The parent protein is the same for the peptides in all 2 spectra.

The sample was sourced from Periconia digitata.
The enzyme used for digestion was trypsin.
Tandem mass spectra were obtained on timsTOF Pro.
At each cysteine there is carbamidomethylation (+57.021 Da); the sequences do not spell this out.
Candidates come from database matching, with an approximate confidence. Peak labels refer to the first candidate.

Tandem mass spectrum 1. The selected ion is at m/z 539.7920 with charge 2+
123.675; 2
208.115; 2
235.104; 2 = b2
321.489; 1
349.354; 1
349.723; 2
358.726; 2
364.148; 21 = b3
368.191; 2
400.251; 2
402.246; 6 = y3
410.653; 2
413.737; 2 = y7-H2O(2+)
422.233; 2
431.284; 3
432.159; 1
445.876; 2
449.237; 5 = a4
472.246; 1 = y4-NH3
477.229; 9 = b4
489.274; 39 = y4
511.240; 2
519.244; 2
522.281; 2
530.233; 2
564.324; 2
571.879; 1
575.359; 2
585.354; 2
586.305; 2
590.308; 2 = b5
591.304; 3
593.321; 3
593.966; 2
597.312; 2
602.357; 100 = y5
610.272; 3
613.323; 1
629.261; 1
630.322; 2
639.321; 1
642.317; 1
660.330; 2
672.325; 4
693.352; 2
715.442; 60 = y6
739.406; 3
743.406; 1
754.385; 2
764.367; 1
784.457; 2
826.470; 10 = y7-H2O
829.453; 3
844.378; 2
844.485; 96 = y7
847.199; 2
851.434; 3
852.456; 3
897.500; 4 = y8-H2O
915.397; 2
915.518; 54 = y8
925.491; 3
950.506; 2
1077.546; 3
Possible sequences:
#1 YAEILSNLR (99%)

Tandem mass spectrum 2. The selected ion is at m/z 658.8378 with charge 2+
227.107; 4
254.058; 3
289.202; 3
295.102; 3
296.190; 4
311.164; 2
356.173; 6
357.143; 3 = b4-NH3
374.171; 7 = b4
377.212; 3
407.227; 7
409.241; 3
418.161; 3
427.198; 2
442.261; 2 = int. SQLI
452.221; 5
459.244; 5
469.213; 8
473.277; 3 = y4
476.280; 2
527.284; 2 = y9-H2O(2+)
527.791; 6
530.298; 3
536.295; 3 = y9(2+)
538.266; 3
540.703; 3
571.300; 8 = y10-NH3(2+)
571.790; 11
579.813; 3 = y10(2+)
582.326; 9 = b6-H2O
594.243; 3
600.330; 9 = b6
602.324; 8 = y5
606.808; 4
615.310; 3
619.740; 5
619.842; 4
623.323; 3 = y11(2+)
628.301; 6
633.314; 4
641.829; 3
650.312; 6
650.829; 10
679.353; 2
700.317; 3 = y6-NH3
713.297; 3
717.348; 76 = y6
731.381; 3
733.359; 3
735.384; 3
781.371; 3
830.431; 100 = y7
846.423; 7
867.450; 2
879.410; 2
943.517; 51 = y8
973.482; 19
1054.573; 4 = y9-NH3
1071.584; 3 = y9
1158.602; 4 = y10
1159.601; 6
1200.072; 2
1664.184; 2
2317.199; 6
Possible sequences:
#1 ASSQLIDEAVQR (99%)

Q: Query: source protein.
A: Importin N-terminal domain-containing protein (PDIGIT_LOCUS11834, A0A9W4UM42).

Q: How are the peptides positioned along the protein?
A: YAEILSNLR (408-416), ASSQLIDEAVQR (722-733).

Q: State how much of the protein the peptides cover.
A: That is 21 of 1074 residues, so 2%.